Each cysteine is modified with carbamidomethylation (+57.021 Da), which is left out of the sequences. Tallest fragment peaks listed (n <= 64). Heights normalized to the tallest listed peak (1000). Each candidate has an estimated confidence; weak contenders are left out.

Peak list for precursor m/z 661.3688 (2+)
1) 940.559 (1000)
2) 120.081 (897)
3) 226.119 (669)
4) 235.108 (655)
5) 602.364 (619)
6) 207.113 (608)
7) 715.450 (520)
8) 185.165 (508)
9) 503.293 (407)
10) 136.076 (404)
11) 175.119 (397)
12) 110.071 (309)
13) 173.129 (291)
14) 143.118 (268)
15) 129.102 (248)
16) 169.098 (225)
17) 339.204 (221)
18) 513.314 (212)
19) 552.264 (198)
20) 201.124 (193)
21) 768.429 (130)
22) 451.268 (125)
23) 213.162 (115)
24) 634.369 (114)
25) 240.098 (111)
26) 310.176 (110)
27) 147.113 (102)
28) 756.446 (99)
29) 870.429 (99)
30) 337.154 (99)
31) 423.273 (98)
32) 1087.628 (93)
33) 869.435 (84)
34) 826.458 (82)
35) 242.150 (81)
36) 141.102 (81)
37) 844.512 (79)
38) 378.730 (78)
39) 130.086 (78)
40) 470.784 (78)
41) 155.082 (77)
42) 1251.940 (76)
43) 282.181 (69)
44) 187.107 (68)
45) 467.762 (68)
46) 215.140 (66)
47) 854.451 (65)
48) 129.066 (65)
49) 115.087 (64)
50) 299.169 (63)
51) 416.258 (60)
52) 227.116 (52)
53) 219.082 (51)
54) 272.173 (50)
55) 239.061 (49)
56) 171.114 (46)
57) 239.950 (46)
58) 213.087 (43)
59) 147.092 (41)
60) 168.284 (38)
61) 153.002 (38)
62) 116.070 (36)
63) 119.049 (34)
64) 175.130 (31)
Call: AYFPQIVSVAAR
Confidence: 99%
Modified residues: none
Formula: C62H96N16O16
Calculated mass: 1320.7190 Da
Precursor error: +3.0 ppm
Backbone bonds with an ion: 7 of 11
Source protein: Isochorismatase domain-containing protein 2 (ISOC2, Q96AB3)
Organism: Homo sapiens
Observed mass: 1320.723 Da
Order not fixed by the main ion series: A1-Y2, P4-Q5, V9-A11
Peak assignments: 120.08 [F immonium], 136.08 [Y immonium], 143.12 [int. VA-CO], 169.10 [int. VS-H2O], 171.11 [int. VA], 175.12 [y1], 185.17 [int. IV-CO], 187.11 [int. VS], 207.11 [a2], 213.16 [int. IV], 226.12 [int. PQ], 235.11 [b2], 242.15 [int. QI], 339.20 [int. PQI], 416.26 [y4], 470.78 [y9++], 503.29 [y5], 602.36 [y6], 715.45 [y7], 940.56 [y9], 1087.63 [y10]

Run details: Species sampled: Homo sapiens. Fragmentation was done with HCD.